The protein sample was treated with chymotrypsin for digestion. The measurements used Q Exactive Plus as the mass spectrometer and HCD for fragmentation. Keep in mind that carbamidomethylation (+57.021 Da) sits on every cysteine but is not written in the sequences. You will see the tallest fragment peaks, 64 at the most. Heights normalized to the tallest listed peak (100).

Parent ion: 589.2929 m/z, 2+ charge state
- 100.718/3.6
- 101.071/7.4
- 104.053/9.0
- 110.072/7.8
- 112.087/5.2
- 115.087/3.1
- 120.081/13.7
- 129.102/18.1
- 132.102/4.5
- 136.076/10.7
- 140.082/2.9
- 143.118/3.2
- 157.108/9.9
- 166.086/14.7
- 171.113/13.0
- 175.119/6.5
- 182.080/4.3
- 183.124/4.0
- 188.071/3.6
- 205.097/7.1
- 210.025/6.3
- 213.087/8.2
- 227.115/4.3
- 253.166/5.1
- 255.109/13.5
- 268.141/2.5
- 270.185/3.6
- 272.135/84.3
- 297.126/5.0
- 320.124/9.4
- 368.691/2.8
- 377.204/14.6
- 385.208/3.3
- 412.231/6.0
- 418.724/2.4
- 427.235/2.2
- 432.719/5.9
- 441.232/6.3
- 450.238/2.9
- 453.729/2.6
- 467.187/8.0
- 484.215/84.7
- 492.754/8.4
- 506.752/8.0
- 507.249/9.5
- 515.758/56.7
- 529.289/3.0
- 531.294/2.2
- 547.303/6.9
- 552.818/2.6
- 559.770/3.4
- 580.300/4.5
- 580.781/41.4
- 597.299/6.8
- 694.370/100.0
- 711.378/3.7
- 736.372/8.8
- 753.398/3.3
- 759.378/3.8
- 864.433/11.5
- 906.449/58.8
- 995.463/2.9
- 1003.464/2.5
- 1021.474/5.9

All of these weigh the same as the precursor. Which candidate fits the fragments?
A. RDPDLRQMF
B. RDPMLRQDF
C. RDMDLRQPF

The answer is A.

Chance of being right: 99%
Assigned peaks:
101.071,Imm-Q
104.053,Imm-M
112.087,Imm-R-NH3
120.081,Imm-F
166.086,y1
213.087,internal DP
255.109,b2-NH3
272.135,b2
297.126,y2
368.691,b6-NH3²⁺
377.204,b6²⁺
432.719,b7-NH3²⁺
441.232,b7²⁺
453.729,y7²⁺
467.187,b4-NH3
484.215,b4
506.752,b8²⁺
507.249,b8²⁺ iso1
529.289,internal LRQM
580.781,prec-NH3²⁺
597.299,b5
694.370,y5
736.372,b6-NH3
753.398,b6
864.433,b7-NH3
906.449,y7
1003.464,y8-H2O
1021.474,y8